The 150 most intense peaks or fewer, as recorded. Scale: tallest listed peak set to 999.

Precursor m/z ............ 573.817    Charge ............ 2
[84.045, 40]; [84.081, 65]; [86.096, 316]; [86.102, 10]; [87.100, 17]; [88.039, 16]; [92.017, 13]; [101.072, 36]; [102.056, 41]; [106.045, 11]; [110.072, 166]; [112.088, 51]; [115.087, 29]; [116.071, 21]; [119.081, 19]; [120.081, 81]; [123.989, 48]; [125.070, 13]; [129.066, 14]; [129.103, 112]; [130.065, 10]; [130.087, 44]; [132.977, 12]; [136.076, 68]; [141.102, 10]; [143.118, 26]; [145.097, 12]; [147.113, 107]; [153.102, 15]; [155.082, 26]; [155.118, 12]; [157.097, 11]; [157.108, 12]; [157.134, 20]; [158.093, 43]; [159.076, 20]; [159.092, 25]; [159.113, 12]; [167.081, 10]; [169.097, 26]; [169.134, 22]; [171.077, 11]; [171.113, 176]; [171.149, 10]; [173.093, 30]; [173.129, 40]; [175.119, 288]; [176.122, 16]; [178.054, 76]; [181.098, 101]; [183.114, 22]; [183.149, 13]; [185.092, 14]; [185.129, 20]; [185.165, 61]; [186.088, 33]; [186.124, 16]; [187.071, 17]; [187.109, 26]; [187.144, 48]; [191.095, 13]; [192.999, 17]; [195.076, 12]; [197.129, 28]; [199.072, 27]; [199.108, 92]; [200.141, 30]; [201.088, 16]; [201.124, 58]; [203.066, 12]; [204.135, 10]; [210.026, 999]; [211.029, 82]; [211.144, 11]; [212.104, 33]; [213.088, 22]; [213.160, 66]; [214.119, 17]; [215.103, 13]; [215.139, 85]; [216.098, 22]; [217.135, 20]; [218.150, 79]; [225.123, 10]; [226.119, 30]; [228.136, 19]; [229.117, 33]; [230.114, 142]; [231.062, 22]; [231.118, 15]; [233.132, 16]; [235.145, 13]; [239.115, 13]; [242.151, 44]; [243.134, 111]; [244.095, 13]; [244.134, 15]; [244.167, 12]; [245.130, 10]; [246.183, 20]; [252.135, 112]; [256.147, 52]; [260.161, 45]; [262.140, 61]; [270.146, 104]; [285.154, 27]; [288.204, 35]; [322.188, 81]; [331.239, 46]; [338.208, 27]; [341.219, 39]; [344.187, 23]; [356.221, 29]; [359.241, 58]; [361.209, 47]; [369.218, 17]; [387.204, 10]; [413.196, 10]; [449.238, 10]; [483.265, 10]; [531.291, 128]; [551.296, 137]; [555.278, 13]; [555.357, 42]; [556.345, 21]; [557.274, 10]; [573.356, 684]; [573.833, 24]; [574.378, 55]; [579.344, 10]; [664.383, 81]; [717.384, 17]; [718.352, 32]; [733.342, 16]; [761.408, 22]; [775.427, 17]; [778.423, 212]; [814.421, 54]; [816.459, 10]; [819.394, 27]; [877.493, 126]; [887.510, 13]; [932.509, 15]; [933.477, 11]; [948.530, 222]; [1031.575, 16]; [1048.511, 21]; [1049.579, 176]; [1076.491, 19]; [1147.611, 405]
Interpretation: PTAVNLGYGVR - 0.99
PTMs: none | Chemical formula: C51H83N15O15 | Share of listed intensity explained: 29% | Cleavages seen: 7 of 10 | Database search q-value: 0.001
Fragment matches: 86.096 (immonium L/I), 87.100 (immonium L/I iso1), 112.088 (immonium R-NH3), 136.076 (immonium Y), 157.108 (y1-H2O), 158.093 (y1-NH3), 171.113 (a2), 175.119 (y1), 176.122 (y1 iso1), 181.098 (b2-H2O), 199.108 (b2), 242.151 (a3), 252.135 (b3-H2O), 270.146 (b3), 341.219 (a4), 369.218 (b4), 551.296 (y5), 664.383 (y6), 778.423 (y7), 877.493 (y8), 948.530 (y9), 1031.575 (y10-H2O), 1049.579 (y10)

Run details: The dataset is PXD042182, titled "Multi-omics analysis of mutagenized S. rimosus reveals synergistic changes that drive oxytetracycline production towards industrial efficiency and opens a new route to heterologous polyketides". In terms of species, the sample is from Streptomyces rimosus subsp. rimosus. Multi-omics comparison of wild-type Streptomyces rimosus with a classical-mutagenesis oxytetracycline hyperproducer, and a derivative in which the oxytetracycline cluster was deleted, grown in mannitol minimal medium. Label-free proteomes were taken during the oxytetracycline production phase (24 h) in biological triplicates. The runs here are MaxQuant peak-list partitions that each contain spectra from all samples. Experimental condition: material: cells. The sample was digested using trypsin. The experiment used Q Exactive HF as its mass spectrometer. The peak lists were processed by MaxQuant, which moves fragments of known charge to their 1+ m/z.